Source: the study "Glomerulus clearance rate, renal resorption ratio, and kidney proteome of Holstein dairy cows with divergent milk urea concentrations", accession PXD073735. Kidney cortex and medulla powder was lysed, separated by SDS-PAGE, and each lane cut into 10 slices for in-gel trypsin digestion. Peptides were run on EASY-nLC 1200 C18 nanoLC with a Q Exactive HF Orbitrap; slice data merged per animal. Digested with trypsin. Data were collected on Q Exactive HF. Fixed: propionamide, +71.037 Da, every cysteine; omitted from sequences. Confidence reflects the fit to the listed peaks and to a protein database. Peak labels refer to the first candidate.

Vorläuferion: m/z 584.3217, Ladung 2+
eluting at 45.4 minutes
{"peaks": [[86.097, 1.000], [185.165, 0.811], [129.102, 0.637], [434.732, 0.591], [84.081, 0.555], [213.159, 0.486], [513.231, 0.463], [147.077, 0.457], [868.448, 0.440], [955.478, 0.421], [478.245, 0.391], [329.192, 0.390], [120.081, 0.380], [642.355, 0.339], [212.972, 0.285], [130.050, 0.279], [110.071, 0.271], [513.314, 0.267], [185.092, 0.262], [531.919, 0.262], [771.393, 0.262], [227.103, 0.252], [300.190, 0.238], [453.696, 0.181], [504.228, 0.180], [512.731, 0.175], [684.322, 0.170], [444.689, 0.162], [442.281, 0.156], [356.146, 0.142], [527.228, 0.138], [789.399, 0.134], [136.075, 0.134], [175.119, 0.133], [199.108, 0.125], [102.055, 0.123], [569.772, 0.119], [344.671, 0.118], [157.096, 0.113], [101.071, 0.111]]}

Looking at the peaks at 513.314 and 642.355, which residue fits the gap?
A gap of 129.041 fits glutamate (E), residue mass 129.043.

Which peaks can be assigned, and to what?
y1+ +R 175.119 | y3+ +PG 329.192 | y4+ +L 442.281 | y5+ +A 513.314 | y6+ +E 642.355 | y7+ +Q(deam) 771.393 | y8+ +P 868.448 | y8++ 434.732 | y9+ +S 955.478 | y9++ 478.245 | b2+ +IV 213.159 | b3+ +S 300.190 | a2+ 185.165 | internal SP-CO 157.096 | internal SP 185.092 | internal PQ(deam)-CO 199.108 | internal PQ(deam) 227.103 | internal PQ(deam)E 356.146 | L/I immonium 86.097 | E immonium 102.055

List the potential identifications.
IVSPQ(deam)EALPGR
Estimated probability: 99%
Alternatives: none

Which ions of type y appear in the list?
y1, y3, y4, y5, y6, y7, y8 and y9.

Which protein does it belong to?
Mitochondrial peptide methionine sulfoxide reductase (MSRA, P54149), residues 28 to 38.